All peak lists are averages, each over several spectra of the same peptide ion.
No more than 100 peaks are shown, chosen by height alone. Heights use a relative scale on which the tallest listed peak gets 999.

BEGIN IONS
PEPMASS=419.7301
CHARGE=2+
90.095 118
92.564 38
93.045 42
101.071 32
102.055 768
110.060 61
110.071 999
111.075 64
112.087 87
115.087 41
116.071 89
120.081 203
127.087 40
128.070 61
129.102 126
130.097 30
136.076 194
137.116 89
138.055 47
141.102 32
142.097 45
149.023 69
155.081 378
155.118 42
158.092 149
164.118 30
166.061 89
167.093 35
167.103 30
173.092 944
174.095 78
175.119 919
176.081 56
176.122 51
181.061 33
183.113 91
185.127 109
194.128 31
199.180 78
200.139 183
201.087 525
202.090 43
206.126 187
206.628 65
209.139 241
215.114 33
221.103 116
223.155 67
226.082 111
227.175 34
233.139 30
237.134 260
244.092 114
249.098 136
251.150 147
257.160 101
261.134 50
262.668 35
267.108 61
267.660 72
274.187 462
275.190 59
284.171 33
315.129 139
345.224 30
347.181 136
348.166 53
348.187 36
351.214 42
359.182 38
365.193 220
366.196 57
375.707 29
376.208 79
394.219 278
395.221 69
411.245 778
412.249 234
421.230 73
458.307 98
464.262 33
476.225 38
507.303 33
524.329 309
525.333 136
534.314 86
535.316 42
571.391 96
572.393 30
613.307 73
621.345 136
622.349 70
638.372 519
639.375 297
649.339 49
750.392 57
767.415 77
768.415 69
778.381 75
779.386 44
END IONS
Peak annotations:
* 102.055 = immonium E
* 110.071 = immonium H
* 111.075 = immonium H isotope
* 112.087 = immonium R-NH3
* 158.092 = y1-NH3
* 173.092 = a2
* 174.095 = a2 isotope
* 175.119 = y1
* 176.122 = y1 isotope
* 201.087 = b2
* 202.090 = b2 isotope
* 209.139 = internal-HV-CO
* 223.155 = internal-IH-CO
* 226.082 = internal-EN-H2O
* 237.134 = internal-HV
* 244.092 = internal-EN
* 251.150 = internal-IH
* 257.160 = y2-NH3
* 262.668 = y4++
* 274.187 = y2
* 275.190 = y2 isotope
* 315.129 = b3
* 365.193 = internal-NIH
* 366.196 = internal-NIH isotope
* 394.219 = y3-NH3
* 395.221 = y3-NH3 isotope
* 411.245 = y3
* 412.249 = y3 isotope
* 464.262 = internal-NIHV
* 507.303 = y4-NH3
* 524.329 = y4
* 525.333 = y4 isotope
* 621.345 = y5-NH3
* 622.349 = y5-NH3 isotope
* 638.372 = y5
* 639.375 = y5 isotope
* 750.392 = y6-NH3
* 767.415 = y6
* 768.415 = y6 isotope
Possible identities:
- AENIHVR, 99%
Modifications: none
Explained intensity: 68%
Cleavages seen: 6 of 6

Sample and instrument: The origin of the sample is Escherichia coli. Fragmentation used: HCD.